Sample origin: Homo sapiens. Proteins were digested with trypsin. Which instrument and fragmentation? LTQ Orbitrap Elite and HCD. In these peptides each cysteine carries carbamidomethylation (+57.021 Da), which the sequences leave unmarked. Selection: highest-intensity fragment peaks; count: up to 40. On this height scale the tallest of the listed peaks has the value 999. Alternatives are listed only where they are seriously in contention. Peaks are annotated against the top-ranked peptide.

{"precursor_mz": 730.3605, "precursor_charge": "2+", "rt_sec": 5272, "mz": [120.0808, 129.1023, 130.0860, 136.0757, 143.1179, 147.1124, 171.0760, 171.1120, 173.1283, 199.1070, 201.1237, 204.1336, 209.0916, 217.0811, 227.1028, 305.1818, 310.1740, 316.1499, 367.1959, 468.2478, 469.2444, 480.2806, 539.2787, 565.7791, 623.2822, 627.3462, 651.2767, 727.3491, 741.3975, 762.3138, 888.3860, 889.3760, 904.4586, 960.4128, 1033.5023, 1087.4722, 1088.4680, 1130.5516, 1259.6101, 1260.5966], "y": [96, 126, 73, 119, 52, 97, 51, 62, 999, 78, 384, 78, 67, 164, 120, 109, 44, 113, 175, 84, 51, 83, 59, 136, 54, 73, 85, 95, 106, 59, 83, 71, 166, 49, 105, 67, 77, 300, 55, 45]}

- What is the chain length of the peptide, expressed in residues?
  It has 12 residues.

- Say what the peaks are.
  147.1124 y1 +K
310.1740 y2 +Y
367.1959 y3 +G
480.2806 y4 +I
627.3462 y5 +F
741.3975 y6 +N
904.4586 y7 +Y
1033.5023 y8 +E
1130.5516 y9 +P
565.7791 y9++
1259.6101 y10 +E
201.1237 b2 +SI
129.1023 y1-H2O
130.0860 y1-NH3
173.1283 a2
143.1179 int IG-CO
171.1120 int IG
199.1070 int EP-CO
209.0916 int EP-H2O
227.1028 int EP
651.2767 int PEYNF
120.0808 immonium F
136.0757 immonium Y

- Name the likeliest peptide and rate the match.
  1. SIEPEYNFIGYK, 99%